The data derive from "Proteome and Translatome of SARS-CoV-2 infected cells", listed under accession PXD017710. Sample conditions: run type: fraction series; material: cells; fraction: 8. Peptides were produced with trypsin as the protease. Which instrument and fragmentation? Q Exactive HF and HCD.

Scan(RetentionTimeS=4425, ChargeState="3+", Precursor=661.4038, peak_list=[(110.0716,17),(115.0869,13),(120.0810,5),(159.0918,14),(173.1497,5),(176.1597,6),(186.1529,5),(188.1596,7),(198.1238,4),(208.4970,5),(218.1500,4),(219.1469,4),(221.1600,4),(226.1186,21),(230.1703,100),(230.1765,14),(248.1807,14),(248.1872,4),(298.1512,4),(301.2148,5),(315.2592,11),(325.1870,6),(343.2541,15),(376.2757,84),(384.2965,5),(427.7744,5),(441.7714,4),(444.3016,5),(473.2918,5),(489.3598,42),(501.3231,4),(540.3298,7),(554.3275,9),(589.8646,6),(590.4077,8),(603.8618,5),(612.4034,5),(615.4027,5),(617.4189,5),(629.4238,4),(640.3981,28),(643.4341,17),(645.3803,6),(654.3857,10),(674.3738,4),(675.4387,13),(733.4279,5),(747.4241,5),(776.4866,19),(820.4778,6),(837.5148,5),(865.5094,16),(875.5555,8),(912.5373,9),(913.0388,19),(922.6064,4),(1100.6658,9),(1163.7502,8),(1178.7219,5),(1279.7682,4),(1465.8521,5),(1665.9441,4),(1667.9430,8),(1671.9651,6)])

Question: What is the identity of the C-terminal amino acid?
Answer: Lysine [K].

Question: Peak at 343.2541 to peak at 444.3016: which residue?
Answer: The observed gap, 101.0475, agrees with the residue mass of threonine (T), 101.0477.

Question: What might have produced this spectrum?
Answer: [TMT6plex]-ITGRPQPQVTWLK[TMT6plex] (very high)

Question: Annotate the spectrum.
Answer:
- 159.0918: imm(W)
- 198.1238: internal-PQ-28
- 226.1186: internal-PQ
- 230.1703: tag ion
- 315.2592: a1
- 325.1870: internal-PQV
- 343.2541: b1
- 376.2757: y1
- 441.7714: b6^2
- 444.3016: b2
- 489.3598: y2
- 501.3231: b3
- 554.3275: b8^2
- 603.8618: b9^2
- 640.3981: b4-17
- 645.3803: b10-18^2
- 654.3857: b10^2
- 675.4387: y3
- 747.4241: b11^2
- 776.4866: y4
- 820.4778: y12^2
- 865.5094: b6-17
- 875.5555: y5
- 1100.6658: y7